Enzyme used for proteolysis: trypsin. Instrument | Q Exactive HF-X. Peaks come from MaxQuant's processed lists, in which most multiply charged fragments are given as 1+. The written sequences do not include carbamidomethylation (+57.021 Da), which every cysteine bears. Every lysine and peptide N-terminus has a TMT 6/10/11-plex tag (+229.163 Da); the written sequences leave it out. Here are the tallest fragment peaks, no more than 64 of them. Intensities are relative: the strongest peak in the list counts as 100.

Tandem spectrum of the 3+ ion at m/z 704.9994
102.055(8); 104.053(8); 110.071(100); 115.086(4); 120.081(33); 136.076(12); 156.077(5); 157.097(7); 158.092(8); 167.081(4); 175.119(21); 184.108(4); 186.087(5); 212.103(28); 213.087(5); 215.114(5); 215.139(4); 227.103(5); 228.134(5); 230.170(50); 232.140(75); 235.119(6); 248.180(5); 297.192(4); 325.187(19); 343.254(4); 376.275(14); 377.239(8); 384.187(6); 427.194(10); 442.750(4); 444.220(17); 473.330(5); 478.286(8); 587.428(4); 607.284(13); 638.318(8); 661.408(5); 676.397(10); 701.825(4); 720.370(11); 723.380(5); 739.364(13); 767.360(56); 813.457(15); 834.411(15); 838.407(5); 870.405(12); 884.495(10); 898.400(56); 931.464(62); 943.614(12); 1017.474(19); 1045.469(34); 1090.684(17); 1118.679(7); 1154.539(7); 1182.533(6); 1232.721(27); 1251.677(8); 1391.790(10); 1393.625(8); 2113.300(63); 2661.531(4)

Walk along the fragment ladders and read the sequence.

The precursor appears at m/z 704.9994 with charge 3+; its neutral mass is 2111.976 Da.

y series | from C-terminus | start H2O + H+ (19.018):
y1 175.119: +156.101 = R
y2 232.140: +57.021 = G
y4 444.220: +212.080 = a gap consistent with D + P
y5 607.284: +163.064 = Y
y6 720.370: +113.086 = L/I
y7 834.411: +114.041 = N
y8 931.464: +97.053 = P
The last y ion falls 1181.52 short of MH+, which corresponds to an open gap

b-ion ladder, read starting at the N-terminus, from a single proton (1.007):
b1 377.239: +376.232 = F with the terminal +229.16
b2 478.286: +101.047 = T
b3 638.318: +160.032 = C(+57.02)
b4 767.360: +129.042 = E
b5 898.400: +131.040 = M
b6 1045.469: +147.069 = F
b7 1182.533: +137.064 = H
b9 1393.625: +211.092 = a gap consistent with N + P

These steps get as far as FTCEMFHPNLY(212.080 Da)GR, leaving the gaps open. L = Leu or Ile.

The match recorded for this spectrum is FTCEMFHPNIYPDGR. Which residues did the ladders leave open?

212.080 Da is PD, whose residues add up to 212.080.
Its calculated mass is 2111.976 Da, and the precursor gives 2111.976.

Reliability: near certain
Fragment annotation: 110.071: immonium H; 232.140: y2; 931.464: y8; 767.360: b4; 898.400: b5; 230.170: intact tag; 1045.469: b6; 120.081: immonium F; 212.103: internal PN; 175.119: y1; 325.187: internal PNI; 1017.474: a6; 444.220: y4; 834.411: y7; 607.284: y5; 739.364: a4; 136.076: immonium Y; 870.405: a5; 720.370: y6; 427.194: y4-NH3; 638.318: b3; 158.092: y1-NH3; 102.055: immonium E; 478.286: b2; 104.053: immonium M; 1393.625: b9; 377.239: b1; 1154.539: a7; 1182.533: b7; 235.119: internal HP; 228.134: internal NI; 213.087: internal PD; 215.114: y2-NH3; 184.108: internal PN-CO